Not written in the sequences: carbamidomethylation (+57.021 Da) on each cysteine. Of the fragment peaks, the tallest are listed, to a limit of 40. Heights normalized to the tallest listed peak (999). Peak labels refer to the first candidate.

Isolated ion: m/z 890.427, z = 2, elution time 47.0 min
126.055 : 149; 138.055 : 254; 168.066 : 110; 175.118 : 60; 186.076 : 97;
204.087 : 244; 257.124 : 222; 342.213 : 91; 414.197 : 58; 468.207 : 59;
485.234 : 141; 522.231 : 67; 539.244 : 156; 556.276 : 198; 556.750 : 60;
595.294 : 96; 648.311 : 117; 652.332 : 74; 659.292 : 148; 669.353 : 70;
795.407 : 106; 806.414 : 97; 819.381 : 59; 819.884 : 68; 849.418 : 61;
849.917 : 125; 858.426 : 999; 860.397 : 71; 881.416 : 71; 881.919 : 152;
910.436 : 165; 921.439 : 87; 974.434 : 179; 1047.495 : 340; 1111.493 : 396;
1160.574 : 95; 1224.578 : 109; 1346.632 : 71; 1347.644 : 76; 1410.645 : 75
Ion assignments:
| m/z | ion |
|---|---|
| 175.118 | y1 |
| 522.231 | y4 |
| 659.292 | y5 |
| 974.434 | y8 |
| 1111.493 | y9 |
| 1224.578 | y10 |
| 648.311 | y11 2+ |
| 1410.645 | y12 |
| 819.381 | y14 2+ |
| 257.124 | b3 |
| 485.234 | b5 |
| 556.276 | b6 |
| 669.353 | b7 |
| 806.414 | b8 |
| 921.439 | b9 |
| 595.294 | y5-CH4SO |
| 795.407 | y7-CH4SO |
| 910.436 | y8-CH4SO |
| 1047.495 | y9-CH4SO |
| 1160.574 | y10-CH4SO |
| 468.207 | b5-NH3 |
| 539.244 | b6-NH3 |
| 652.332 | b7-NH3 |
| 858.426 | p-CH4SO 2+ |
| 881.416 | p-H2O 2+ |
| 414.197 | int ANLD |
| 819.884 | y14 2+ M+1 |
Possible sequences: {"AANLDAIHDTVHEM(ox)AR": "99%"}
Mods: oxidation on M14 | Chemical formula: C73H118N24O26S | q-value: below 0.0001 | Measured neutral mass: 1778.839 Da

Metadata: Experimental condition: organism: human gut microbiota; material: fecal microbes (stool). Proteins were proteolysed with trypsin. Recorded with HCD fragmentation (instrument: Orbitrap Fusion).